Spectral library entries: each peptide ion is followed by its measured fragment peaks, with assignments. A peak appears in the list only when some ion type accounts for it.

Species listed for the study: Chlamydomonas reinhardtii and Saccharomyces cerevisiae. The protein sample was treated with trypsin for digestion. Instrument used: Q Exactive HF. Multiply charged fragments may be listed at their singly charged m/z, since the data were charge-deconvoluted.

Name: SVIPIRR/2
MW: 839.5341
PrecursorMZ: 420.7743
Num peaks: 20
70.066 4 imm. P
72.081 15 imm. V
86.097 45 imm. L/I
112.087 4 imm. R-NH3
159.113 29 a2
175.119 31 y1
183.149 2 internal IP-CO
187.108 36 b2
211.144 1 internal IP
300.190 2 b3
367.244 6 internal PIR
444.302 1 y3
480.328 1 internal IPIR
523.346 1 y4-H2O
524.331 23 y4-NH3
541.356 72 y4
637.415 6 y5-NH3
654.441 24 y5
753.508 2 y6
840.540 100 prec
How sure: 98%